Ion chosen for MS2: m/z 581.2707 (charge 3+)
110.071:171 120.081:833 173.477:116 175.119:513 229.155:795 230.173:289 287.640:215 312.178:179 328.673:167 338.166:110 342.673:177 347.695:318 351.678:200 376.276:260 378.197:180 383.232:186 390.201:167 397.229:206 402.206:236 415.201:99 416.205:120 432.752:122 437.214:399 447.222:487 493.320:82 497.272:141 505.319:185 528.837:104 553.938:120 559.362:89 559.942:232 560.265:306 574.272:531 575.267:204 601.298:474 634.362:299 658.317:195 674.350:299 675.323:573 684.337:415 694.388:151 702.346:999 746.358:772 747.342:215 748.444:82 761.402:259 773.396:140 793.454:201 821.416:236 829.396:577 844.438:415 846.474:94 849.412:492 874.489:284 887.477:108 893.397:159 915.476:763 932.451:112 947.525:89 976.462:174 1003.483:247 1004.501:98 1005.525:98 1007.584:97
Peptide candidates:
- [TMT6plex]-C[Carbamidomethyl]GPGTFM[Oxidation]ATHFDR: 99%
Calculated mass: 1740.7915 Da | Precursor error: -0.7 ppm | Protein: Uncharacterized protein (CHLRE_06g273600v5, A8HVK4) | Protein positions: 122-134 | Neutral mass: 1740.790 Da | Order not shown by the fragments: P3-G4, F11-D12
Explained peaks: 702.35 [b(5)], 120.08 [imm F], 746.36 [y(6)], 829.40 [y(7)-CH4SO], 675.32 [y(5)], 574.27 [y(4)], 175.12 [y(1)], 849.41 [b(6)], 447.22 [b(2)], 601.30 [b(4)], 684.34 [b(5)-H2O], 437.21 [y(3)], 674.35 [a(5)], 1003.48 [b(8)-CH4SO], 821.42 [a(6)], 559.94 [parent-CH4SO+++], 287.64 [y(4)++], 575.27 [parent-H2O+++], 976.46 [y(8)-CH4SO], 110.07 [imm H], 390.20 [b(1)], 893.40 [y(7)], 932.45 [b(7)-CH4SO], 338.17 [y(5)++]

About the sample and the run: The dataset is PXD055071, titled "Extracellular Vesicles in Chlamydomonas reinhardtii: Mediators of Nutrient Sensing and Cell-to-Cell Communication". The material is from Chlamydomonas reinhardtii. Recorded for this sample: material: extracellular vesicles from culture medium. The proteins had been digested by trypsin. MS2 spectra: HCD, acquired on Orbitrap Fusion.